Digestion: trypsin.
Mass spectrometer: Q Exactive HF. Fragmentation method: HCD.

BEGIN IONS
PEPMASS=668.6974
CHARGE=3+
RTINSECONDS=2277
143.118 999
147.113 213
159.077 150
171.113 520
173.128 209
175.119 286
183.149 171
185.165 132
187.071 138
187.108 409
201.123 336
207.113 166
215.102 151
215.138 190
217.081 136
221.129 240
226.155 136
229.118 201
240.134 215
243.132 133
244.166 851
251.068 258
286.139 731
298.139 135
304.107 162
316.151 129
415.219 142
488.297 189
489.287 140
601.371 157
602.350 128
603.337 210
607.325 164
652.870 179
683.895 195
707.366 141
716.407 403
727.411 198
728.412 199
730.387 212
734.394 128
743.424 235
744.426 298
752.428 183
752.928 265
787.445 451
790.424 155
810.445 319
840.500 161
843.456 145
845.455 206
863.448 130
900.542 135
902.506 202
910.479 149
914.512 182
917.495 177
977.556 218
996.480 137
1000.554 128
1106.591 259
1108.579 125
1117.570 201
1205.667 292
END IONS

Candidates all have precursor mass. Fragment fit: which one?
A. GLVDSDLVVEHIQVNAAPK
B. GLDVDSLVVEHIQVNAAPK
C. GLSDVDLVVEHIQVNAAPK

GLDVDSLVVEHIQVNAAPK, option B.

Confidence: 99%
Fragment assignments:
a2	143.12
y1	147.11
b2	171.11
internal SL-CO	173.13
internal DV-CO	187.11
internal SL	201.12
internal DV	215.10
y2-H2O	226.16
internal LD	229.12
internal AAP	240.13
y2	244.17
b3	286.14
internal DSL-H2O	298.14
internal DSL	316.15
internal VDSL	415.22
y9^2	489.29
y11^2	603.34
y12^2	652.87
y7	727.41
y14-NH3^2	744.43
y14^2	752.93
y15^2	810.45
y8	840.50
b16^2	845.46
y17^2	917.50
y9	977.56
y10	1106.59
y11	1205.67